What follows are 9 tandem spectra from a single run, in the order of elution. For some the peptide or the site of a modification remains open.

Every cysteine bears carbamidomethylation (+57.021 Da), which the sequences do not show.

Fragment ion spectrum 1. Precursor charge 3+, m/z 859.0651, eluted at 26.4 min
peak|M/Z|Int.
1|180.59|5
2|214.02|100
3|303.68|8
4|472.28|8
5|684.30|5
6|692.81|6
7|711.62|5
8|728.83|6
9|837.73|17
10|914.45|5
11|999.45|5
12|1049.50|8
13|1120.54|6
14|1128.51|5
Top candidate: AEQQQREEAGGEAAAAAAAERGEM(ox)K
Confidence: about even
Fragment annotation: 684.30 is b13-NH3^2; 692.81 is b13^2; 837.73 is precursor-CH4SO^3; 999.45 is b8; 1049.50 is y10; 1120.54 is y11

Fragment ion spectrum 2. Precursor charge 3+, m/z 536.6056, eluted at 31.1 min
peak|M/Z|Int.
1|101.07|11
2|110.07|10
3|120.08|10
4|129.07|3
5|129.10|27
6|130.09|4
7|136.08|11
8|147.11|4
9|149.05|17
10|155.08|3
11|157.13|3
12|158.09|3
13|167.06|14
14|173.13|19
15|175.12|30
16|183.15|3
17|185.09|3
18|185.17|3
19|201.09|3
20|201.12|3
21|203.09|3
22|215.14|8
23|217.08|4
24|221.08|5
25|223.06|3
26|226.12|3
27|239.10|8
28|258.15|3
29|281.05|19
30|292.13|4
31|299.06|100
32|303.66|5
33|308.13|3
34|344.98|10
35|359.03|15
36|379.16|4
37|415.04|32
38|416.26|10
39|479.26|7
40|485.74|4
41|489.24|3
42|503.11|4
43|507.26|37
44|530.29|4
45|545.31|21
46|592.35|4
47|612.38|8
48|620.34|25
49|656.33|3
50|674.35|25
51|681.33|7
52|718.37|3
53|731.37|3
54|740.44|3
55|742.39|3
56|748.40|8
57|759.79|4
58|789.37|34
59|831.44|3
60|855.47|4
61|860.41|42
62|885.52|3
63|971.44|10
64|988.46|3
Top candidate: KSGYAIQADEEQLR
Confidence: almost certain
PTMs: none; Monoisotopic mass: 1606.7951 Da; Share of listed intensity explained: 44%; Order taken from the database: K1-A5, Q12-L13
Fragment annotation: 101.07 is imm Q; 136.08 is imm Y; 158.09 is y1-NH3; 175.12 is y1; 292.13 is int GYA; 308.13 is int SGY; 379.16 is int SGYA; 416.26 is y3; 479.26 is a5; 485.74 is y8-H2O^2; 489.24 is b5-H2O; 507.26 is b5; 545.31 is y4; 592.35 is a6; 620.34 is b6; 656.33 is y5-H2O; 674.35 is y5; 731.37 is b7-NH3; 748.40 is b7; 789.37 is y6; 860.41 is y7; 971.44 is y8-NH3; 988.46 is y8

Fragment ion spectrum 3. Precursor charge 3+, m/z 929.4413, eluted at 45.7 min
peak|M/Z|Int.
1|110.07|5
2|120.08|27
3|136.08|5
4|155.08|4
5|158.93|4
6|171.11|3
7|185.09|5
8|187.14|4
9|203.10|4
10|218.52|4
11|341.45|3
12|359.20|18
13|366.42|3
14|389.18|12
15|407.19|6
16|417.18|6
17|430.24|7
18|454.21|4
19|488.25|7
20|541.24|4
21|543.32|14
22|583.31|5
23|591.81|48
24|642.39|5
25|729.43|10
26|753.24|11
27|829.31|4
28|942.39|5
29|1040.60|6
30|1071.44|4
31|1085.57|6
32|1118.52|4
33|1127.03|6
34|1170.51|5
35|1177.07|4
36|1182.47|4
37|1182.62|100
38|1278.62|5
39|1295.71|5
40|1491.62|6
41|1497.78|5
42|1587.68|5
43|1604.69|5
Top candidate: ETGFVESAESDHMAIPGGNQSVLAPSR
Confidence: highly likely
PTMs: none; Monoisotopic mass: 2785.2977 Da; Share of listed intensity explained: 76%; Order taken from the database: E1-T2, G3-V5, E6-H12, M13-A14, G17-Q20, P25-R27
Fragment annotation: 110.07 is imm H; 120.08 is imm F; 155.08 is int PG; 185.09 is int PS; 203.10 is a2; 359.20 is y3; 417.18 is b4-H2O; 430.24 is y4; 454.21 is int PGGNQ; 541.24 is int PGGNQS; 543.32 is y5; 583.31 is y12-NH3^2; 591.81 is y12^2; 642.39 is y6; 729.43 is y7; 1085.57 is y11; 1118.52 is y22-NH3^2; 1127.03 is y22^2; 1182.62 is y12; 1278.62 is y25^2; 1295.71 is y13; 1491.62 is b14; 1497.78 is y15; 1604.69 is b15

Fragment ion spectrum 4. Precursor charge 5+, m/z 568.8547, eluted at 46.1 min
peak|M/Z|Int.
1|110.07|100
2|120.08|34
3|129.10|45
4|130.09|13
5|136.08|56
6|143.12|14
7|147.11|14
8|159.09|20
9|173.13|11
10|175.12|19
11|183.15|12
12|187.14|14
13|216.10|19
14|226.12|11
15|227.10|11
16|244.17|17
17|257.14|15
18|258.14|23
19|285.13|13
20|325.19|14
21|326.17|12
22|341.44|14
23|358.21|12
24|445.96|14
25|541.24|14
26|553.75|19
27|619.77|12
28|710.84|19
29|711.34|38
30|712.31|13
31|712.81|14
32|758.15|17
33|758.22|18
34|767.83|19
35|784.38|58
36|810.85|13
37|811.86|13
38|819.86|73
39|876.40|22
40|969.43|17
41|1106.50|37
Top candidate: GSNPSCQTSGLLSQWMHSTSSHEGHK
Confidence: about even
Fragment annotation: 110.07 is imm H; 129.10 is y1-H2O; 130.09 is y1-NH3; 147.11 is y1; 159.09 is imm W; 258.14 is int SGL; 553.75 is y10^2; 712.31 is y12^2; 712.81 is y12^2 iso1; 767.83 is y13-NH3^2; 810.85 is y14-H2O^2; 819.86 is y14^2; 876.40 is y15^2; 969.43 is y9; 1106.50 is y10

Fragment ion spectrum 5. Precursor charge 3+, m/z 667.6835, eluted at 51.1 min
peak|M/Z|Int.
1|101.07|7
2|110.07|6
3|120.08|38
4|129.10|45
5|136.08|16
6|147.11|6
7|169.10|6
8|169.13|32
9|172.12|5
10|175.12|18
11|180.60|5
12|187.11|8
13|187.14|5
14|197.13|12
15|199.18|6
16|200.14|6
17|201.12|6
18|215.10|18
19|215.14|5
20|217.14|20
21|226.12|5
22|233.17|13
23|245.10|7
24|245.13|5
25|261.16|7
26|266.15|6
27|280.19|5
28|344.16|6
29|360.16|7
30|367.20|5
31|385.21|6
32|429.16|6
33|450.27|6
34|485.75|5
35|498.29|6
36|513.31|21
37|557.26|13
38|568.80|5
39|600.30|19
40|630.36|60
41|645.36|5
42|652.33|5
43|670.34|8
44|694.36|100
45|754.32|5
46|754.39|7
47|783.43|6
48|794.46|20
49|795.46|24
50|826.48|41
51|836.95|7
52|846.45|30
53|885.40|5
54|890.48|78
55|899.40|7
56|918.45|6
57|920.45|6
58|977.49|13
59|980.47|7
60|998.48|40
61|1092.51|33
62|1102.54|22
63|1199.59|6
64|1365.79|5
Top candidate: VDNPDSEKLIPVPM(ox)VGFK
Confidence: highly likely
PTMs: oxidation on M14; Monoisotopic mass: 2000.0289 Da; Share of listed intensity explained: 50%; Order taken from the database: V1-D2, P4-K8, P11-V12, P13-M14, V15-F17
Fragment annotation: 120.08 is imm F; 129.10 is y1-H2O; 147.11 is y1; 187.11 is a2; 215.10 is b2; 344.16 is int VPM(ox); 429.16 is int PDSE; 450.27 is y4; 557.26 is int PDSEK; 630.36 is y6-CH4SO; 670.34 is int PDSEKL; 694.36 is y6; 826.48 is y8-CH4SO; 836.95 is y15^2; 885.40 is b8; 890.48 is y8; 980.47 is b9-H2O; 998.48 is b9

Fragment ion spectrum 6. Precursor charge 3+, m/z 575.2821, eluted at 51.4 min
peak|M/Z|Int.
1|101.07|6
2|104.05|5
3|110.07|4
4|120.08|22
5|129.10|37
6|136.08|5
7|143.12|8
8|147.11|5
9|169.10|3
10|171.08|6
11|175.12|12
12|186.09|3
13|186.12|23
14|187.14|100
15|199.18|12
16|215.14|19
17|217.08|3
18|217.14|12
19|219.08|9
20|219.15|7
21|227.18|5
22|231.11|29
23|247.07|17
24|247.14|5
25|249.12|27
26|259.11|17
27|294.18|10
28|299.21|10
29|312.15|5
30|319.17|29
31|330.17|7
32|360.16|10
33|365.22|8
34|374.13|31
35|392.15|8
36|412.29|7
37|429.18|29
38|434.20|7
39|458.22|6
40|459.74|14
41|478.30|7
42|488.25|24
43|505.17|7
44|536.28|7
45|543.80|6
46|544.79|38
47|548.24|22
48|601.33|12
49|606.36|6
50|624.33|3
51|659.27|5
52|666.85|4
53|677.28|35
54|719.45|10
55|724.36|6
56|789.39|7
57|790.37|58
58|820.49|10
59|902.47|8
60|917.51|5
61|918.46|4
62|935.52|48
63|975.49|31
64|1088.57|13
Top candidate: EFDMILGKLENDGSR
Confidence: almost certain
PTMs: none; Monoisotopic mass: 1722.8247 Da; Share of listed intensity explained: 55%; Order taken from the database: E1-F2, G13-S14
Fragment annotation: 104.05 is imm M; 120.08 is imm F; 175.12 is y1; 186.12 is int GK; 199.18 is int IL-CO; 219.08 is int DM-CO; 227.18 is int IL; 247.07 is int DM; 249.12 is a2; 259.11 is b2-H2O; 299.21 is int LGK; 319.17 is y3; 360.16 is int DMI; 374.13 is b3-H2O; 392.15 is b3; 412.29 is int ILGK; 434.20 is y4; 459.74 is y8^2; 488.25 is y9^2; 505.17 is b4-H2O; 536.28 is y10-NH3^2; 544.79 is y10^2; 548.24 is y5; 601.33 is y11^2; 659.27 is y6-H2O; 666.85 is y12^2; 677.28 is y6; 724.36 is y13^2; 790.37 is y7; 918.46 is y8; 975.49 is y9; 1088.57 is y10

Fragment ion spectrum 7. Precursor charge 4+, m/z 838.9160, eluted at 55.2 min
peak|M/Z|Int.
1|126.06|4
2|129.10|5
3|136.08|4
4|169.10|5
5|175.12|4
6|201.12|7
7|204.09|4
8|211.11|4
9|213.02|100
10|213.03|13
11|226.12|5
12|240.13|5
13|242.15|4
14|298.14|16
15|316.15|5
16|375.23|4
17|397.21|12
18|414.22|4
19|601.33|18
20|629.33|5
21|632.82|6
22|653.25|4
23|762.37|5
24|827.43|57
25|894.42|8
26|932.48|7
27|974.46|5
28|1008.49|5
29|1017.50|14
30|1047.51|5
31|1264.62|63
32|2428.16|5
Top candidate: KTGQDVDGKLTYQEIWTSLGSAM(ox)PEPESLR
Confidence: about even
Fragment annotation: 136.08 is imm Y; 175.12 is y1; 375.23 is y3; 414.22 is y7^2; 601.33 is y5; 629.33 is b6; 827.43 is y7; 974.46 is y8; 1017.50 is b18-NH3^2

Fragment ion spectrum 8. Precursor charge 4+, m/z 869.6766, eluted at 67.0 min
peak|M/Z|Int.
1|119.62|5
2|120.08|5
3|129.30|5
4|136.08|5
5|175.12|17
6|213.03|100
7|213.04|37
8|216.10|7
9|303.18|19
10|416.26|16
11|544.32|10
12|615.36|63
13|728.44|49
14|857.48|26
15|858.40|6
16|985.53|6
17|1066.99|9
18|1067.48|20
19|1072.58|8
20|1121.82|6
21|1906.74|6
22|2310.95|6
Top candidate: GTPGPDSSGSLGSGEFTGVKELDDISQEIAQLQR
Confidence: highly likely
PTMs: none; Monoisotopic mass: 3474.6751 Da; Share of listed intensity explained: 52%; Order taken from the database: G1-I25
Fragment annotation: 120.08 is imm F; 175.12 is y1; 216.10 is int SQ; 303.18 is y2; 416.26 is y3; 544.32 is y4; 615.36 is y5; 728.44 is y6; 857.48 is y7; 985.53 is y8; 1072.58 is y9

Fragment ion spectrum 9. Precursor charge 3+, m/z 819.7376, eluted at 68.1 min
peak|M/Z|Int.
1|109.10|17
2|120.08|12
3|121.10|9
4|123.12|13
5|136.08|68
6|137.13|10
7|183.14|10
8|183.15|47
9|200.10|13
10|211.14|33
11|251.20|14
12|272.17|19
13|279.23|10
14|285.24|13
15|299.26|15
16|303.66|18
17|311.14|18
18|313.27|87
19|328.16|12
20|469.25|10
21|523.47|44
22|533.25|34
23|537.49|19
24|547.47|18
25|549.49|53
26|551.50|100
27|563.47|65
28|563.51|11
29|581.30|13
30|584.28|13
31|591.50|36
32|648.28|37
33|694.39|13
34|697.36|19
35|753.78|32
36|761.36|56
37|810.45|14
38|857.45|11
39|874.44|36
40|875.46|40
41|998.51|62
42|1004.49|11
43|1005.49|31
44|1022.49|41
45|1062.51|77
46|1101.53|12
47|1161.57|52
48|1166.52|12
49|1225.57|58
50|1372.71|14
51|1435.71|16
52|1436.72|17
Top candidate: QAQIASLYM(ox)PLYGMLLDNM(ox)PR
Confidence: almost certain
PTMs: oxidation on M9 and oxidation on M19; Monoisotopic mass: 2456.1902 Da; Share of listed intensity explained: 58%; Order taken from the database: Q1-A2, I4-Y8, P10-L11, N18-M19, P20-R21
Fragment annotation: 136.08 is imm Y; 183.15 is int PL-CO; 200.10 is b2; 211.14 is int PL; 272.17 is y2; 311.14 is b3-NH3; 328.16 is b3; 469.25 is y4-CH4SO; 533.25 is y4; 581.30 is b6-H2O; 584.28 is y5-CH4SO; 648.28 is y5; 694.39 is b7-H2O; 697.36 is y6-CH4SO; 761.36 is y6; 810.45 is y7-CH4SO; 857.45 is b8-H2O; 874.44 is y7; 875.46 is b8; 998.51 is y9-CH4SO; 1004.49 is b9-H2O; 1005.49 is y8; 1022.49 is b9; 1062.51 is y9; 1101.53 is b10-H2O; 1161.57 is y10-CH4SO; 1225.57 is y10; 1435.71 is y12; 1436.72 is y12 iso1

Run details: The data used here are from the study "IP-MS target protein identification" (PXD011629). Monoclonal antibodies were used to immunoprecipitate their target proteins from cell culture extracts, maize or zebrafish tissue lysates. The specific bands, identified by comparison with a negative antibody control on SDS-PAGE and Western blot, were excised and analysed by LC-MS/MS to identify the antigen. The sample: material: SDS-PAGE gel band of immunoprecipitate; treatment: immunoprecipitation with monoclonal antibody; extract: antibody pull-down, in-gel digest. Proteolytic enzyme: trypsin. Note that fragmentation was by HCD.